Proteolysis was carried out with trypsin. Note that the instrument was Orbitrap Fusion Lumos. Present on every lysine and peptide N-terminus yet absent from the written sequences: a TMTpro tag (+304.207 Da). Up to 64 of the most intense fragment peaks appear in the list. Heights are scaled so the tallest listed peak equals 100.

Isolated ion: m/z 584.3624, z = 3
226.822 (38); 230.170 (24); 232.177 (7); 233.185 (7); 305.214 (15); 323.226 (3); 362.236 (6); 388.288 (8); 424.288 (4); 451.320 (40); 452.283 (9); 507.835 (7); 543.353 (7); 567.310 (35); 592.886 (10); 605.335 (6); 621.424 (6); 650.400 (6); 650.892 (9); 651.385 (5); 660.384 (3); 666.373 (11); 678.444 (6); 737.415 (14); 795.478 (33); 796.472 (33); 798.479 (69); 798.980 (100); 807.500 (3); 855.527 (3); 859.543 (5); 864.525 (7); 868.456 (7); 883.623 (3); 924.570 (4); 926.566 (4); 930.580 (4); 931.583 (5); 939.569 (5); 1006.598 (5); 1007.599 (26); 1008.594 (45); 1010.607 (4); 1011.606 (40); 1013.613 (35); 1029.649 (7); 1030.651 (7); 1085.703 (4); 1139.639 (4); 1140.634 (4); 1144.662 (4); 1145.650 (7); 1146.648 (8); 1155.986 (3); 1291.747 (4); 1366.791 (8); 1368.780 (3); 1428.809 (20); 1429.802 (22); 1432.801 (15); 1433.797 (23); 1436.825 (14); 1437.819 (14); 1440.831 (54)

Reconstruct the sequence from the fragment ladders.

With a charge of 3+, the precursor at m/z 584.3624 amounts to 1750.065 Da as a neutral molecule.

Take water plus a proton (19.018) as the start and read the y series from the C-terminus:
y1 451.320: +432.302 = K(+304.21)
y2 883.623: +432.303 = K(+304.21)
y4 1085.703: +202.080 = possibly A + M, or C + V, or T + T (order not shown)
Subtracting the last y ion from MH+: 665.37 = a gap of unknown composition

With a proton (1.007) as the starting point, the b ladder from the N-terminus reads:
b1 452.283: +451.276 = F with the terminal +304.21
b2 567.310: +115.027 = D
b3 666.373: +99.063 = V
b4 737.415: +71.042 = A
b5 868.456: +131.041 = M
Gap between the last b ion and the whole peptide (MH+, less water): 864.61 = maybe K(+304.21) + K(+304.21)

Matched to FDVAMKK, 1750.063 Da calc.

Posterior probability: 99%
Ion assignments: 305.214: intact tag | 424.288: a1 | 451.320: y1 | 452.283: b1 | 507.835: y3^2+ | 543.353: y4^2+ | 567.310: b2 | 592.886: y5^2+ | 650.400: y6^2+ | 666.373: b3 | 737.415: b4 | 868.456: b5 | 883.623: y2 | 1085.703: y4